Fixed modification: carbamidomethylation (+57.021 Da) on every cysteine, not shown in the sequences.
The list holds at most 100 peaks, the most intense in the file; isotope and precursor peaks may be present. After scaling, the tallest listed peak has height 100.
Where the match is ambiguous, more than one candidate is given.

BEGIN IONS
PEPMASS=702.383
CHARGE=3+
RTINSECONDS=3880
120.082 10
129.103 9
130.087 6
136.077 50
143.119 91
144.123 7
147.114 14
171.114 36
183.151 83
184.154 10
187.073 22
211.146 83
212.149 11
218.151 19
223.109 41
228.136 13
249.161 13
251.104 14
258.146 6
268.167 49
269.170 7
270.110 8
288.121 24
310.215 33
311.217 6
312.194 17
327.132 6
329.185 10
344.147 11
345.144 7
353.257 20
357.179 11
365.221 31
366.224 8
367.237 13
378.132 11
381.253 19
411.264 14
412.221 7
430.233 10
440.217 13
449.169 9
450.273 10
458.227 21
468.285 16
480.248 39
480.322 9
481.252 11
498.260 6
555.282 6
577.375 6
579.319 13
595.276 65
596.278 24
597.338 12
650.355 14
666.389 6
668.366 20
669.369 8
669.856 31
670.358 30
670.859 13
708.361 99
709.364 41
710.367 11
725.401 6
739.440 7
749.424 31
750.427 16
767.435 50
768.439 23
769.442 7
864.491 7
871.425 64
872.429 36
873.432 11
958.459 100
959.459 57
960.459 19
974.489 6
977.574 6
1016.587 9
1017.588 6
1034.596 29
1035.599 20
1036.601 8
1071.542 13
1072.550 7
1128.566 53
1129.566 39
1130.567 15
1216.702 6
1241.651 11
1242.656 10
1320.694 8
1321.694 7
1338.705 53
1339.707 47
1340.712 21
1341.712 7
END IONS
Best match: GIGETPIVPLGLSYIDDFAK
Reliability: possible
Other contenders: GIGETPIVPLGISYIDDFAK (possible)
Leucine and isoleucine cannot be told apart here.
Peak assignments (top candidate): 120.082 = Imm-F; 129.103 = y1-H2O+; 130.087 = y1-NH3+; 136.077 = Imm-Y; 143.119 = a2+; 144.123 = a2+ iso1; 147.114 = y1+; 171.114 = b2+; 183.151 = internal PI-CO; 184.154 = internal PI-CO iso1; 187.073 = internal GE; 211.146 = internal PI; 212.149 = internal PI iso1; 218.151 = y2+; 223.109 = internal SY-CO; 228.136 = b3+; 251.104 = internal SY; 258.146 = internal GLS; 268.167 = internal PLG; 269.170 = internal PLG iso1; 270.110 = internal GET-H2O; 288.121 = internal GET; 310.215 = internal PIV; 311.217 = internal PIV iso1; 312.194 = internal TPI; 329.185 = a4+; 344.147 = internal IDD; 357.179 = b4+; 365.221 = y3+; 366.224 = y3+ iso1; 367.237 = internal VPLG; 378.132 = internal DDF; 381.253 = internal PLGL; 411.264 = internal TPIV; 430.233 = a5+; 440.217 = b5-H2O+; 449.169 = internal DDFA; 458.227 = b5+; 468.285 = internal PLGLS; 480.248 = y4+; 481.252 = y4+ iso1; 555.282 = b6+; 577.375 = internal PIVPLG; 595.276 = y5+; 596.278 = y5+ iso1; 650.355 = b7-H2O+; 668.366 = b7+; 669.369 = b7+ iso1; 669.856 = y12++; 670.358 = y12++ iso1; 670.859 = y12++ iso2; 708.361 = y6+; 709.364 = y6+ iso1; 710.367 = y6+ iso2; 739.440 = a8+; 749.424 = b8-H2O+; 750.427 = b8-H2O+ iso1; 767.435 = b8+; 768.439 = b8+ iso1; 769.442 = b8+ iso2; 864.491 = b9+; 871.425 = y7+; 872.429 = y7+ iso1; 873.432 = y7+ iso2; 958.459 = y8+; 959.459 = y8+ iso1; 960.459 = y8+ iso2; 977.574 = b10+; 1016.587 = b11-H2O+; 1017.588 = b11-H2O+ iso1; 1034.596 = b11+; 1035.599 = b11+ iso1; 1036.601 = b11+ iso2; 1071.542 = y9+; 1072.550 = y9+ iso1; 1128.566 = y10+; 1129.566 = y10+ iso1; 1130.567 = y10+ iso2; 1216.702 = b13-H2O+; 1241.651 = y11+; 1242.656 = y11+ iso1; 1320.694 = y12-H2O+; 1321.694 = y12-H2O+ iso1; 1338.705 = y12+; 1339.707 = y12+ iso1; 1340.712 = y12+ iso2; 1341.712 = y12+ iso3

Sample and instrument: The material is from Homo sapiens. The proteins underwent trypsin digestion. The peptide ions were fragmented by HCD.